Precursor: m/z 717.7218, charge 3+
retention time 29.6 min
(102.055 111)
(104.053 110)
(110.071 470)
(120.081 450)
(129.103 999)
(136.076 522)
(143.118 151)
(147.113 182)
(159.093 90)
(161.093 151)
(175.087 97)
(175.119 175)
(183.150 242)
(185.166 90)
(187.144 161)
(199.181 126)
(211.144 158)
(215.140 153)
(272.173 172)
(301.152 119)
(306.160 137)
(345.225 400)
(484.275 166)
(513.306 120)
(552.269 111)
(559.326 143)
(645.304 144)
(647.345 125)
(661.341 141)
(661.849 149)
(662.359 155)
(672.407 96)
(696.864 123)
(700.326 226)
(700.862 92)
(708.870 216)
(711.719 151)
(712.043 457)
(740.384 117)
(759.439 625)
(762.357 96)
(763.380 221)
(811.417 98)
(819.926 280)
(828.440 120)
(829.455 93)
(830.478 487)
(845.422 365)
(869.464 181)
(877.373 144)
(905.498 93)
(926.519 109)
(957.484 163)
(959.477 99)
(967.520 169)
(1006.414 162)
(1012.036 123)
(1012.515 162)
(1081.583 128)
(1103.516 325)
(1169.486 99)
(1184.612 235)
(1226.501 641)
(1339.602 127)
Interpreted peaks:
  175.119 y1 +R
  345.225 y3 +GI
  559.326 y5 +VD
  672.407 y6 +I
  759.439 y7 +S
  830.478 y8 +A
  967.520 y9 +H
  484.275 y9++
  1081.583 y10 +N
  662.359 y12++ +EL
  763.380 y14++ +SD
  819.926 y15++ +L
  869.464 y16++ +V
  1012.036 y19++ +GDL
  301.152 b3 +KGD
  513.306 b5 +LV
  828.440 b8 +LSD
  957.484 b9 +E
  1184.612 b11 +LN
  661.341 b12++ +H
  696.864 b13++ +A
  740.384 b14++ +S
  811.417 b8-NH3
  711.719 parent-H2O+++
  712.043 parent-NH3+++
  102.055 Imm-E
  110.071 Imm-H
  661.849 b12++ 13C
Suggested sequence: KGDLVLSDELNHASIVDGIR
Confidence: 0.99
Mods: none; Precursor error: +4.8 ppm; Explained intensity: 44%; Backbone bonds with an ion: 15 of 19; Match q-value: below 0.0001; Protein's organism: Methanococcus maripaludis; Neutral mass: 2150.144 Da

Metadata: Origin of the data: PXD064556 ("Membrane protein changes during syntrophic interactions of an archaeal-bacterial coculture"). Organisms in this study: Nitratidesulfovibrio vulgaris str. Hildenborough and Methanococcus maripaludis S2. The sample: treatment: monoculture; material: whole cells; medium: CCMA medium, anaerobic, 37 °C; time: stationary phase. Digestion: trypsin. MS2 spectra: HCD, acquired on Orbitrap Exploris 480.